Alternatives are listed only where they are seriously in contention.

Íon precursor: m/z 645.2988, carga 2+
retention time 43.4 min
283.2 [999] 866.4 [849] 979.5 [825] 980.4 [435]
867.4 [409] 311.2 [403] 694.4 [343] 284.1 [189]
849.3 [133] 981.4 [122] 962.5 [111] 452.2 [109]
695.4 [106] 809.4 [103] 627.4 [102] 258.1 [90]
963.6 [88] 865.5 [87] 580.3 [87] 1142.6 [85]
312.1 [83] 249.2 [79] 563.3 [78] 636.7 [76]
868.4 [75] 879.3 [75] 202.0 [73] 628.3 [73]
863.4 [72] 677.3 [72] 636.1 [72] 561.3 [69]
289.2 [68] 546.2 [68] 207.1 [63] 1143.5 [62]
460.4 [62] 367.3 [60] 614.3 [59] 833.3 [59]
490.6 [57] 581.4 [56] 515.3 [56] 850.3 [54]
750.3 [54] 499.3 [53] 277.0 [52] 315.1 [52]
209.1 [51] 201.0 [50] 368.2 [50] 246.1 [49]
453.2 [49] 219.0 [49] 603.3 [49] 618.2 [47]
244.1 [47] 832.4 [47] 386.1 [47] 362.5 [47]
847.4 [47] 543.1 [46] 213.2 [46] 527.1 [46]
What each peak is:
- y2, 289.2
- y3, 452.2
- y4, 580.3
- y5, 694.4
- y6, 809.4
- y7, 866.4
- y8, 979.5
- y9, 1142.6
- b2, 311.2
- y5-17, 677.3
- y7-17, 849.3
- y8-17, 962.5
- a2, 283.2
- y5 iso1, 695.4
- y7-17 iso1, 850.3
- y7 iso1, 867.4
- y8 iso1, 980.4
- y9 iso1, 1143.5
Putative peptide: FYLGDNQYRN
Confidence: secure
Next best: none
Elemental formula: C58H80N16O18; Error: -0.5 ppm; Share of listed intensity explained: 64%; Bond coverage: 8 of 9; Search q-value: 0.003; Order not fixed by the main ion series: R9-N10

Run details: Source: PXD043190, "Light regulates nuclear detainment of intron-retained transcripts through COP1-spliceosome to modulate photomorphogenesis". Sample origin: Arabidopsis thaliana. Conditions of this sample: genotype: DCS5 overexpression (YFP tag); treatment: immunoprecipitation bait DCS5 (YFP tag). enzyme=trypsin. Setup: Orbitrap Fusion, HCD. Fragments were measured at unit resolution, so match them within 0.5 m/z.